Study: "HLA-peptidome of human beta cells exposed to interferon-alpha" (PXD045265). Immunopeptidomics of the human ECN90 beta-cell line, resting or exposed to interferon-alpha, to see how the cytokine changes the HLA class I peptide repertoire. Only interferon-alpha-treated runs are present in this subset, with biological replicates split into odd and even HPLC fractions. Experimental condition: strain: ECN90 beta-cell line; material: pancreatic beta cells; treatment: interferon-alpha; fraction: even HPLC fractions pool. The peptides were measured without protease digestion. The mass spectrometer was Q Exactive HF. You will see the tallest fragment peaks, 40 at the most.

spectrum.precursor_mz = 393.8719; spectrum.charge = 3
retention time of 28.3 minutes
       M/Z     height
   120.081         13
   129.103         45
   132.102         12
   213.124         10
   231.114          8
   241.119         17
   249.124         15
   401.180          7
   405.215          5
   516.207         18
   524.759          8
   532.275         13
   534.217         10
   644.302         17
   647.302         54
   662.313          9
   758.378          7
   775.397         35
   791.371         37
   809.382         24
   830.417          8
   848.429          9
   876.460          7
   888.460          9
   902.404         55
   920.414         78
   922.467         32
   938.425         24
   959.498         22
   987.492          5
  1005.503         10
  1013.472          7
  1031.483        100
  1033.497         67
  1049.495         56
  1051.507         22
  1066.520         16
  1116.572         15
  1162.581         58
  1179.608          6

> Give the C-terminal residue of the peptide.
L/I = leucine or isoleucine.

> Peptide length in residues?
It has 9 residues.

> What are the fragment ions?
{"132.102": "y1", "532.275": "y4", "647.302": "y5", "775.397": "y6", "922.467": "y7", "1051.507": "y8", "405.215": "b3", "524.759": "b8(2+)", "758.378": "y6-17", "1033.497": "y8-18", "241.119": "b2-17", "1031.483": "b8-17", "1179.608": "precursor", "401.180": "int(DRE)", "516.207": "int(DRED)", "120.081": "imm. F"}

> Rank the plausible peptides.
KEFKDREDL - 0.99